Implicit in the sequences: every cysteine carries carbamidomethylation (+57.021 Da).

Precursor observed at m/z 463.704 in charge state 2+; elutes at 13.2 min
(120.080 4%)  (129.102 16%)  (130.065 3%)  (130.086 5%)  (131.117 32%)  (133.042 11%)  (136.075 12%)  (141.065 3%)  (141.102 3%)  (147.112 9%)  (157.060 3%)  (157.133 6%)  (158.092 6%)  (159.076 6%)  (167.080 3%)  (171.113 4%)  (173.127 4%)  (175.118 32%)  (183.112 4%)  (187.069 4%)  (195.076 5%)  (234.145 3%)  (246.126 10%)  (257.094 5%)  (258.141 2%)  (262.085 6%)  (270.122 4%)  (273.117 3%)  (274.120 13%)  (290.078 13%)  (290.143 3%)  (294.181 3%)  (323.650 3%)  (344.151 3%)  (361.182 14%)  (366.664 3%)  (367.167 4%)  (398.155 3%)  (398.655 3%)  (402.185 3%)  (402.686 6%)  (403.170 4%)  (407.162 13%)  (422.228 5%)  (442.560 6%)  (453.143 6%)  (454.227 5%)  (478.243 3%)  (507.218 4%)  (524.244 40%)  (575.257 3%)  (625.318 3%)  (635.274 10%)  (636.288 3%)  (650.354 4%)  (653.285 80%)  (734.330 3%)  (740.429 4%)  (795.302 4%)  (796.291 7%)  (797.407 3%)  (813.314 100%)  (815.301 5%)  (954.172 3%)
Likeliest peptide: ICEYADR - 99%
PTMs: only the fixed ones
Molecular formula: C38H59N11O14S
Explained intensity: 68%
Backbone bonds with an ion: 6 of 6
Protein match: Vinculin (deb-1, P19826)
Taxon: Caenorhabditis elegans
Precursor neutral mass: 925.393 Da
Order not shown by the fragments: none
Annotation: 133.042 imm. C(cam), 136.075 imm. Y, 158.092 y1-NH3, 159.076 internal-AD-CO, 175.118 y1, 187.069 internal-AD, 246.126 a2, 262.085 internal-CE-CO, 273.117 y2-NH3, 274.120 b2, 290.078 internal-CE, 290.143 y2, 344.151 y3-NH3, 361.182 y3, 398.155 y6-H2O++, 398.655 y6-NH3++, 407.162 y6++, 453.143 internal-CEY, 507.218 y4-NH3, 524.244 y4, 635.274 y5-H2O, 653.285 y5, 795.302 y6-H2O, 796.291 y6-NH3, 813.314 y6

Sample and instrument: Species: Caenorhabditis elegans. Experimental condition: material: embryos; treatment: heat stress (26 °C); extract: GFP-Trap immunoprecipitation. enzyme=trypsin. Data were collected with HCD fragmentation on Orbitrap Exploris 480.